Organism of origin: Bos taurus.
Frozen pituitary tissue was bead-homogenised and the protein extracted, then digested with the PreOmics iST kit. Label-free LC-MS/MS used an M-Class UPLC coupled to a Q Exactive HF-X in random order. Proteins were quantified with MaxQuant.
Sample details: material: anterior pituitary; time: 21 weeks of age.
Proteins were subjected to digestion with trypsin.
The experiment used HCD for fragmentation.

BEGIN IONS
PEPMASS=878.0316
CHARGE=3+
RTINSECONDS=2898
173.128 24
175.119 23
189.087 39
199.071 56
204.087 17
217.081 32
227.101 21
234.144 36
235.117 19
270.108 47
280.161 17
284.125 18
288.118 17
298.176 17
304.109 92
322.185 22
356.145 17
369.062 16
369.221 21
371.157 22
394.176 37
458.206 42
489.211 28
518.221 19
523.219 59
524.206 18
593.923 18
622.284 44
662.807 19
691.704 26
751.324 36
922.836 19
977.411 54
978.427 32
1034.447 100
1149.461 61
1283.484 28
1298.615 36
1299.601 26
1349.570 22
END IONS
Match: DTATFGC[+57.0215]HETYSLDGPEEVEC[+57.0215]SK
Confidence in the match: high, 99%
Mods: carbamidomethylation on C7 and carbamidomethylation on C21 | Calculated mass: 2631.0741 Da | Error: -0.4 ppm | Matched intensity: 61% | Cleavages seen: 11 of 22 | From protein: Beta-2-glycoprotein 1 (APOH, P17690) | Residues: 228-250 | Protein's organism: Bos taurus
Fragment matches: 1034.45 (y9) | 1149.46 (y10) | 523.22 (y4) | 199.07 (b2-H2O) | 977.41 (y8) | 270.11 (b3-H2O) | 622.28 (y5) | 189.09 (a2) | 394.18 (y3) | 234.14 (y2) | 751.32 (y6) | 217.08 (b2) | 1283.48 (b11) | 489.21 (y8 2+) | 1349.57 (y12) | 371.16 (b4-H2O) | 227.10 (internal-PE) | 518.22 (b5-H2O) | 284.13 (internal-GPE) | 288.12 (b3) | 356.15 (internal-PEE)